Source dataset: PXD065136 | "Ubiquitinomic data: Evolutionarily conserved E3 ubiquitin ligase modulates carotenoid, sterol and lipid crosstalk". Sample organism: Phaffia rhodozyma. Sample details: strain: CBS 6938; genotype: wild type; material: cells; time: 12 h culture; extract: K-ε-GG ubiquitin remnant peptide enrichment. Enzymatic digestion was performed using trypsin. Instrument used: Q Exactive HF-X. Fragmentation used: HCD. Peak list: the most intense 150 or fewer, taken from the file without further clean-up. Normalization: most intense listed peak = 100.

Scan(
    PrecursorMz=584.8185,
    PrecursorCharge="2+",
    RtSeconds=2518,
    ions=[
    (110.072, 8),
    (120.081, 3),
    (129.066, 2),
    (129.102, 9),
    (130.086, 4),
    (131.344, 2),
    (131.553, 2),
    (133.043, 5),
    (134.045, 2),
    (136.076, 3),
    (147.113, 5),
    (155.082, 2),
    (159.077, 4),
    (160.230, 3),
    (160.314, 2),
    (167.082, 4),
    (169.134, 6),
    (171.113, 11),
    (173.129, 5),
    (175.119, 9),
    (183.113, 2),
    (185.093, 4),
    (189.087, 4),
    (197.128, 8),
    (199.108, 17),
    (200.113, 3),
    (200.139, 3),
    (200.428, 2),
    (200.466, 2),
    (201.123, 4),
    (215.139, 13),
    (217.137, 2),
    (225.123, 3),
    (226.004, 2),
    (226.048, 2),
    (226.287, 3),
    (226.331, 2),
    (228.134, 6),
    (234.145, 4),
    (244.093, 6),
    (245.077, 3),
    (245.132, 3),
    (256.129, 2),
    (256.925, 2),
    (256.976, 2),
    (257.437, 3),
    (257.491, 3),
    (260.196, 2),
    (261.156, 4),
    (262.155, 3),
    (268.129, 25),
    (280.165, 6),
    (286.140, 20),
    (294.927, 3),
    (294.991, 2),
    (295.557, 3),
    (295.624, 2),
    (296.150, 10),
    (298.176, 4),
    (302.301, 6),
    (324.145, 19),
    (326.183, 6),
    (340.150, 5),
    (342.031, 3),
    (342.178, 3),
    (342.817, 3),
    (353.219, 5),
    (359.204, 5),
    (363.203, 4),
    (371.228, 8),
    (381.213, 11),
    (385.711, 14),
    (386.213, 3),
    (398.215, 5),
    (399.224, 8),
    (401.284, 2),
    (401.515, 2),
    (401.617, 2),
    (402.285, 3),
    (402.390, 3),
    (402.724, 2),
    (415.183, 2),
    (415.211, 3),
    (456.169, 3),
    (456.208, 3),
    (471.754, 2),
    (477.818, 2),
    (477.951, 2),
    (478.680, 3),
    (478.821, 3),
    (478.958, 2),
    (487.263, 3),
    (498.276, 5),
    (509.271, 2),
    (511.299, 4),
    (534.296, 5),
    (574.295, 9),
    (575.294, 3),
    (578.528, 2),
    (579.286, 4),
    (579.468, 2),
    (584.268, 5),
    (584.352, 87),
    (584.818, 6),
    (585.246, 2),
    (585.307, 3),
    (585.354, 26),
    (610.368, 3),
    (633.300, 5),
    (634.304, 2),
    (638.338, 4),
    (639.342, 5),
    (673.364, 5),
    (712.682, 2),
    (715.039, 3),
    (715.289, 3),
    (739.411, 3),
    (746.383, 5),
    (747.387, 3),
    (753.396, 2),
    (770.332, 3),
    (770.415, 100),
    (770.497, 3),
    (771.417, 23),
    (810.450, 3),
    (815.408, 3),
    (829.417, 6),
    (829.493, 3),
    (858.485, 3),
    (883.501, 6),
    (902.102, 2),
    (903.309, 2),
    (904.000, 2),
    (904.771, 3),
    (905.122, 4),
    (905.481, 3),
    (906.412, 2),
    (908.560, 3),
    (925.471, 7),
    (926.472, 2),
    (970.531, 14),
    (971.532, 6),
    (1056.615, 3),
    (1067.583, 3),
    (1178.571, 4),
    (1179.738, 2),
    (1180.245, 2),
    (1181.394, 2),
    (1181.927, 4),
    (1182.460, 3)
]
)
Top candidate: TPSLPVSQPSR
Confidence in the match: 99%
Molecular formula: C50H85N15O17 | Precursor mass error: -2.0 ppm | Bond coverage: 9 of 10 | From protein: Uncharacterized protein (A0A0F7SFC8) | Protein positions: 51-61 | Observed mass: 1167.622 Da | Order taken from the database: P9-S10
Labelled peaks: PS-H2O internal 167.082, PV-CO internal 169.134, a2 171.113, SL-CO internal 173.129, y1 175.119, SL-H2O internal 183.113, PS internal 185.093, PV internal 197.128, b2 199.108, b2 isotope 200.113, SL internal 201.123, b3-H2O 268.129, PSL-H2O internal 280.165, b3 286.140, PSL internal 298.176, y3-NH3 342.178, y3 359.204, a4 371.228, b4-H2O 381.213, y7^2+ 385.711, y7^2+ isotope 386.213, b4 399.224, y4 487.263, PVSQP internal 509.271, y10^2+ 534.296, y5 574.295, y5 isotope 575.294, prec^2+ 584.818, y6 673.364, y7-NH3 753.396, y7 770.415, y7 isotope 771.417, y8 883.501, y9 970.531, y9 isotope 971.532, y10 1067.583